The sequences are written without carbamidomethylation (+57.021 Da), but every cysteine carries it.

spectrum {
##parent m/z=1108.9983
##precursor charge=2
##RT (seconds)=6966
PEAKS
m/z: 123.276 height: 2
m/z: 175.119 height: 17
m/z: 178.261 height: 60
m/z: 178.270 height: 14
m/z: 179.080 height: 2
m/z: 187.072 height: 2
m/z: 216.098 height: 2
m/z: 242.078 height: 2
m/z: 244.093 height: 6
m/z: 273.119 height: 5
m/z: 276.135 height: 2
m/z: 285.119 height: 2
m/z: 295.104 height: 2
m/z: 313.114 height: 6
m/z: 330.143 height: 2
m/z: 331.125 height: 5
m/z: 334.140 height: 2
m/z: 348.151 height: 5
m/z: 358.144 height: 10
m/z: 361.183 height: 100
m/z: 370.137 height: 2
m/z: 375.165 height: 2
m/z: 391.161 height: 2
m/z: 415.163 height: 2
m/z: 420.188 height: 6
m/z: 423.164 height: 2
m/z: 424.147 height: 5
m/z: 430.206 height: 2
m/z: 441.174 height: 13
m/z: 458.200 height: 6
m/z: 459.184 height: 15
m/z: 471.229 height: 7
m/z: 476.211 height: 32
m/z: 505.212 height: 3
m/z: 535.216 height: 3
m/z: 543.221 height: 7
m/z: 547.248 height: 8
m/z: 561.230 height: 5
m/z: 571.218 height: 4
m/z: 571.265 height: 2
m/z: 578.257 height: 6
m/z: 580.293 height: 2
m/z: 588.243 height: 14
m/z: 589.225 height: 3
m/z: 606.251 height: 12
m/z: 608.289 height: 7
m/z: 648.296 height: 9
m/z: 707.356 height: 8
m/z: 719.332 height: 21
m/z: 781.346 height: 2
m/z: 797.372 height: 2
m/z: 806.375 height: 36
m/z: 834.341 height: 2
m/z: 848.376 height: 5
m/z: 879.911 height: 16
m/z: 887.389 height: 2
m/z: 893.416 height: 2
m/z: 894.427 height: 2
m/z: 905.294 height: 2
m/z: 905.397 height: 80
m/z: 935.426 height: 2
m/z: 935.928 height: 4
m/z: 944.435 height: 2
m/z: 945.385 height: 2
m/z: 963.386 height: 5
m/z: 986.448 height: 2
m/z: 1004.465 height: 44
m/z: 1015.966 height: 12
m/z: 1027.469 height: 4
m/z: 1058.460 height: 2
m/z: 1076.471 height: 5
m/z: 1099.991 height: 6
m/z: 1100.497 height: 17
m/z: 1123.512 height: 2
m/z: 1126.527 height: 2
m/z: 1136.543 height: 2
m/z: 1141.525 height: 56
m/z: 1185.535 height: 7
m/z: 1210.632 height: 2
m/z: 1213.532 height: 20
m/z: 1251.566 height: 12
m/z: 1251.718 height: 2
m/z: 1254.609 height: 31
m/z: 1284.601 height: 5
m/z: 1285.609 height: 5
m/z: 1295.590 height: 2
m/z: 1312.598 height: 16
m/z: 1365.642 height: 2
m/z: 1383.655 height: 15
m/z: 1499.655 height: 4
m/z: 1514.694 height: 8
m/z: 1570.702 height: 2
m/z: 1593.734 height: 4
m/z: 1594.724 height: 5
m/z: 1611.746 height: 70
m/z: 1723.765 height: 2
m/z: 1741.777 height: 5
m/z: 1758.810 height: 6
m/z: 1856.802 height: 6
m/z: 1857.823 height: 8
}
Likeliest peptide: ADGSQFPMELHVGEATAN[Deamidated]GER 0.99
Mods: deamidation on N18; Chemical formula: C92H141N27O35S; Theoretical neutral mass: 2215.9804 Da; Intensity explained: 80%; Bonds covered: 18 of 20; Source protein: Sensor protein FixL (fixL, Q2JYD8); Taxon: Rhizobium etli
Matched peaks: {"y1": 175.119, "b2": 187.072, "a3": 216.098, "b3": 244.093, "internal-GSQ": 273.119, "internal-QF": 276.135, "b4-H2O": 313.114, "b4": 331.125, "internal-PME": 358.144, "y3": 361.183, "internal-GSQF": 420.188, "b5-H2O": 441.174, "y4-H2O": 458.200, "b5": 459.184, "internal-PMEL": 471.229, "y4": 476.211, "internal-FPME": 505.212, "y5": 547.248, "y11++": 571.265, "a6": 578.257, "b6-H2O": 588.243, "b6-NH3": 589.225, "b6": 606.251, "internal-PMELH": 608.289, "y6": 648.296, "internal-PMELHV": 707.356, "y7": 719.332, "y15-H2O++": 797.372, "y15++": 806.375, "b8": 834.341, "y8": 848.376, "y16++": 879.911, "y9-H2O": 887.389, "y9": 905.397, "y17-NH3++": 935.426, "b9-H2O": 945.385, "b9": 963.386, "y10-H2O": 986.448, "y10": 1004.465, "y19++": 1015.966, "b10-H2O": 1058.460, "b10": 1076.471, "precursor-H2O++": 1099.991, "y11-H2O": 1123.512, "y11": 1141.525, "a11": 1185.535, "b11": 1213.532, "y12": 1254.609, "a12": 1284.601, "a12 M+1": 1285.609, "b12": 1312.598, "y13-H2O": 1365.642, "y13": 1383.655, "y14": 1514.694, "y15-H2O": 1593.734, "y15-NH3": 1594.724, "y15": 1611.746, "b17-H2O": 1723.765, "b17": 1741.777, "y16": 1758.810, "b18": 1856.802}

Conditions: Organism of origin: Rhizobium etli CFN 42. Proteolytic enzyme: trypsin. The mass spectrometer used was LTQ, with HCD as the fragmentation method.